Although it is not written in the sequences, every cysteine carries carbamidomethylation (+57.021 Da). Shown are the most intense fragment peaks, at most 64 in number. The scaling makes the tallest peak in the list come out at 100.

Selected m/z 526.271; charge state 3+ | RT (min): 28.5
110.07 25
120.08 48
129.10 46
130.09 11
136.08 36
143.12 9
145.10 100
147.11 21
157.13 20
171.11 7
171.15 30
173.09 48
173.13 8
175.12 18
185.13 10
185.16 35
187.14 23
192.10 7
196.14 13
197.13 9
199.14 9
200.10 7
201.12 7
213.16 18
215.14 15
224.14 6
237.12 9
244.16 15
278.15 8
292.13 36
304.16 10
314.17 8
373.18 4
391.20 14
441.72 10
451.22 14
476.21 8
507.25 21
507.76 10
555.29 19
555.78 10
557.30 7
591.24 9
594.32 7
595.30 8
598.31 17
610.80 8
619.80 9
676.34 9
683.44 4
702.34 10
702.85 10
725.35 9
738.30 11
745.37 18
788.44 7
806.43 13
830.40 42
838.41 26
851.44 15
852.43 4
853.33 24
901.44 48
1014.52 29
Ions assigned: 147.11 (y1+ +K); 702.34 (y6+); 830.40 (y8+ +GA); 901.44 (y9+ +A); 451.22 (y9++); 1014.52 (y10+ +L); 507.76 (y10++); 557.30 (y11++ +V); 702.85 (y14++ +SGF); 173.09 (b2+ +TA); 129.10 (y1-H2O+); 130.09 (y1-NH3+); 145.10 (a2+); 200.10 (int(AGA)); 292.13 (int(SGF)); 304.16 (int(GFV)); 391.20 (int(SGFV)); 110.07 (immonium H); 120.08 (immonium F)
Top hit: TASGFVLAGASHETTK
Assignment confidence: highly likely
Modifications: none
Formula: C68H109N19O24
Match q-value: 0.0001
Measured neutral mass: 1575.791 Da

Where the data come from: Proteins were digested with trypsin.